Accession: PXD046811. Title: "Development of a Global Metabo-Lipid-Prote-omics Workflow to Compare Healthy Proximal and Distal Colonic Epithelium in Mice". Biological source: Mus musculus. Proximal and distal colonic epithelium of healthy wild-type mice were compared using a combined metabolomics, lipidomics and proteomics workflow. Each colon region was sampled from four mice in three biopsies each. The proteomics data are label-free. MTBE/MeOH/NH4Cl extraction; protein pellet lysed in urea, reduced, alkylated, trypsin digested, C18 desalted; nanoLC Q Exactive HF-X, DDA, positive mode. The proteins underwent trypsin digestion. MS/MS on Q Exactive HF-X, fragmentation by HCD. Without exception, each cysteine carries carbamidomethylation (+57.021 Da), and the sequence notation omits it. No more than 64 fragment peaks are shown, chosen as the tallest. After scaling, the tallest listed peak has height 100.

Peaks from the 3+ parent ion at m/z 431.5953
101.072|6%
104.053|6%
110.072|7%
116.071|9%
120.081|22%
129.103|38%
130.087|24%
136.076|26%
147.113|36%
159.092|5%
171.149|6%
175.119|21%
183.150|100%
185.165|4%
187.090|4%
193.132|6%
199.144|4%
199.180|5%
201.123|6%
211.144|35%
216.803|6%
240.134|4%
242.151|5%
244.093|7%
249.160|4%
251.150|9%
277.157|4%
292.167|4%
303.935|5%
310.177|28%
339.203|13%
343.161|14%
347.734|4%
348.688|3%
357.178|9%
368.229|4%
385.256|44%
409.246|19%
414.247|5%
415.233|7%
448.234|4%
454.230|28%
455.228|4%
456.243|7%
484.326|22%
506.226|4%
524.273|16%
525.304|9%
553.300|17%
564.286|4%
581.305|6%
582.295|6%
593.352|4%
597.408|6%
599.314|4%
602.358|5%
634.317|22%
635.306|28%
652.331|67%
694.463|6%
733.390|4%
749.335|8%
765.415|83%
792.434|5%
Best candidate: QKAGVDPLVPLR (0.90)
Modified residues: none | Chemical formula: C58H101N17O16 | Monoisotopic mass: 1291.7612 Da | Precursor error: +2.2 ppm | Explained intensity: 16% | From protein: N-acetyl-D-glucosamine kinase (Nagk, Q9QZ08) | Protein positions: 58-69 | Neutral mass: 1291.764 Da | Residues the ladder does not order: Q1-D6, P10-L11
Assignments: a1 (101.072); y1 (175.119); y3^2 (193.132); b2-NH3 (240.134); y6^2 (347.734); b7^2 (348.688); y3-NH3 (368.229); y3 (385.256); y4 (484.326); b6-H2O (581.305); b6-NH3 (582.295); y5 (597.408); b6 (599.314); y6 (694.463); b8-NH3 (792.434)